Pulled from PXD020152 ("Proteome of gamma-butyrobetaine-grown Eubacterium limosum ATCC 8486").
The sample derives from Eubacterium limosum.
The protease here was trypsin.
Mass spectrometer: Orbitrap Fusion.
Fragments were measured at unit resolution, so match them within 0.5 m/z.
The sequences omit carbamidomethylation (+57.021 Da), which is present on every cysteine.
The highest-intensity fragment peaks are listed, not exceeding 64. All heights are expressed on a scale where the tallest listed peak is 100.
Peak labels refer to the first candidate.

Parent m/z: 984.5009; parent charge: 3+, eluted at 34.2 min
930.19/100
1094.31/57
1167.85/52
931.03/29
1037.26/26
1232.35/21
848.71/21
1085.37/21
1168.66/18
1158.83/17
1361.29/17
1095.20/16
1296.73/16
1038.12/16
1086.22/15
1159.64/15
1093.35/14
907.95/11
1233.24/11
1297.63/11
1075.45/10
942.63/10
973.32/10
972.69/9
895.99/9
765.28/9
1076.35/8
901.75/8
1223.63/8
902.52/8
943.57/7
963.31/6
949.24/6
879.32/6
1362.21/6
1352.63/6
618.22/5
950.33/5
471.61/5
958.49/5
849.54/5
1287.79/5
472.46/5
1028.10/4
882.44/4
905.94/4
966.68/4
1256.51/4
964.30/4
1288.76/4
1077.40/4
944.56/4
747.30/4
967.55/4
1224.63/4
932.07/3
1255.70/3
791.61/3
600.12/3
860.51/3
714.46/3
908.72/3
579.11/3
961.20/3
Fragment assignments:
* 942.63 = y8
* 1255.70 = y11 +VTI
* 791.61 = y14++ +LNV
* 848.71 = y15++ +N
* 930.19 = y16++ +Y
* 1037.26 = y18++ +TI
* 1094.31 = y19++ +N
* 1167.85 = y20++ +F
* 1232.35 = y21++ +E
* 1296.73 = y22++ +E
* 1361.29 = y23++ +E
* 907.95 = y23+++
* 618.22 = b5
* 765.28 = b6 +F
* 879.32 = b7 +N
* 1093.35 = b9 +TI
* 1256.51 = b10 +Y
* 1158.83 = y20-H2O++
* 600.12 = b5-H2O
* 747.30 = b6-H2O
* 963.31 = b8-NH3
* 1075.45 = b9-H2O
* 943.57 = y8 M+1
* 964.30 = b8-NH3 M+1
* 1076.35 = b9-H2O M+1
Likeliest peptide: TEEEEFNTIYNLNVVTIPTNKPMVR
Confidence in the match: 99%
Theoretical neutral mass: 2950.4746 Da | Error: +2.1 ppm | Share of listed intensity explained: 59% | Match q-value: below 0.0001 | Observed mass: 2950.481 Da | Order not shown by the fragments: T1-E2, T8-I9, L12-V14, V15-I17, P18-R25